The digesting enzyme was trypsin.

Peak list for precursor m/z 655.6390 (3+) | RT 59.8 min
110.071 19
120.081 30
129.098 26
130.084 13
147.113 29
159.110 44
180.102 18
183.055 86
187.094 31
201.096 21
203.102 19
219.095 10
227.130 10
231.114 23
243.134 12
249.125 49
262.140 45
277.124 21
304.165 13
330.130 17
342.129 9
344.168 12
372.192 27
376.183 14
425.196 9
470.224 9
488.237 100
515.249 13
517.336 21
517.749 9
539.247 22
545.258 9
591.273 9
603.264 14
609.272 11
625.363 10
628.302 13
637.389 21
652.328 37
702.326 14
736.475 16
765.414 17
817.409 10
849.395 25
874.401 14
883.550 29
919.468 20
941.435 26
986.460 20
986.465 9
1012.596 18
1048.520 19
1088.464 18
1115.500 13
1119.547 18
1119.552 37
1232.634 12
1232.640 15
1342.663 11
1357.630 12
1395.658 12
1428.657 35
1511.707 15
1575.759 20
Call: EFLM(+15.99)AEIEHFVDPEDK 0.99
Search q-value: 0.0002 | Stretches of unproven order: E1-M4, E6-I7, P13-E14
What each peak is: Imm-H = 110.071; Imm-F = 120.081; y1 = 147.113; a2 = 249.125; y2 = 262.140; DPE internal = 342.129; b3-H2O = 372.192; y7²⁺ = 425.196; y4-H2O = 470.224; y4 = 488.237; y5 = 603.264; y6 = 702.326; y7 = 849.395; y8 = 986.460; y9 = 1115.500; y11 = 1357.630; y12 = 1428.657; y13-CH4SO = 1511.707